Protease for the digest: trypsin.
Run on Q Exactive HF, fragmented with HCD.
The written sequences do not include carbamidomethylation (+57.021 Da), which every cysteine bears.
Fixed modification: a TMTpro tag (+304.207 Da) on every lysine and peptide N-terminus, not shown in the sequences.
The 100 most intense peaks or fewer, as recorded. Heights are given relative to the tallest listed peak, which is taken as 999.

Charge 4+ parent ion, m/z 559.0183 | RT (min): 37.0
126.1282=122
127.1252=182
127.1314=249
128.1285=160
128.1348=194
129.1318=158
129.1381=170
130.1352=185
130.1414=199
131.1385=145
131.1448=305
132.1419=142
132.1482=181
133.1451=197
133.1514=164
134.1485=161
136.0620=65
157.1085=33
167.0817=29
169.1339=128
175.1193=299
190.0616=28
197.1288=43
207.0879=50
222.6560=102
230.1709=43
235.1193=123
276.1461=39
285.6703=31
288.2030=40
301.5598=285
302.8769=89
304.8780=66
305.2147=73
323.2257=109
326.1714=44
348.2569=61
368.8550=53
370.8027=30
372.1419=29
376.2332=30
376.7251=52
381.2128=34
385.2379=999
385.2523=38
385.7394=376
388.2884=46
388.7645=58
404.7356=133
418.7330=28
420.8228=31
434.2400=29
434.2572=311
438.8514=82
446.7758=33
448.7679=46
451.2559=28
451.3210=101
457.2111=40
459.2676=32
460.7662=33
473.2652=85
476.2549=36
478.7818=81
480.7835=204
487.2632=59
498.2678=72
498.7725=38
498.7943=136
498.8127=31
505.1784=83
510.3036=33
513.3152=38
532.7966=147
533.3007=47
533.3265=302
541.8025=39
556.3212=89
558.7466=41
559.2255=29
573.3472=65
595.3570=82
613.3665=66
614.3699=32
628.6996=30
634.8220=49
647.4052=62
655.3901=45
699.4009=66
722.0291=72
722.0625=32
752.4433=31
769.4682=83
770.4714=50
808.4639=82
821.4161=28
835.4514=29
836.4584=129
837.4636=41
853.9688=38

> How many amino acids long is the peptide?
Residue count: 15.

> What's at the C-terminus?
That is arginine (R).

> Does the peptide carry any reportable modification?
Yes. Modification entry: phosphorylation on S4 and phosphorylation on T8.

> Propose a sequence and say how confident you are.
{"EVPS(ph)HHPT(ph)DPVELRR": 0.99}

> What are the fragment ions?
126.1282 -> reporter ion | 127.1252 -> reporter ion | 127.1314 -> reporter ion | 128.1285 -> reporter ion | 128.1348 -> reporter ion | 129.1318 -> reporter ion | 129.1381 -> reporter ion | 130.1352 -> reporter ion | 130.1414 -> reporter ion | 131.1385 -> reporter ion | 131.1448 -> reporter ion | 132.1419 -> reporter ion | 132.1482 -> reporter ion | 133.1451 -> reporter ion | 133.1514 -> reporter ion | 134.1485 -> reporter ion | 157.1085 -> y1-H2O | 169.1339 -> internal VP-CO | 175.1193 -> y1 | 197.1288 -> internal VP | 222.6560 -> y3^2 | 235.1193 -> internal HP | 305.2147 -> tag ion | 326.1714 -> internal PVE | 376.2332 -> y6-H2O^2 | 376.7251 -> y6-NH3^2 | 385.2379 -> y6^2 | 385.7394 -> y6^2 13C | 418.7330 -> b5-H3PO4^2 | 434.2400 -> y7-NH3^2 | 434.2572 -> b1 | 487.2632 -> b6-H3PO4^2 | 532.7966 -> y9-H3PO4^2 | 533.3007 -> y9-H3PO4^2 13C | 533.3265 -> b2 | 556.3212 -> y4-NH3 | 573.3472 -> y4 | 595.3570 -> internal PVELR | 655.3901 -> y5-NH3 | 699.4009 -> b4-H3PO4 | 752.4433 -> y6-NH3 | 769.4682 -> y6 | 770.4714 -> y6 13C | 836.4584 -> b5-H3PO4 | 837.4636 -> b5-H3PO4 13C

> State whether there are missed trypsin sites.
The count is 1, after R14.

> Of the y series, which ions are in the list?
y1, y3, y4 and y6.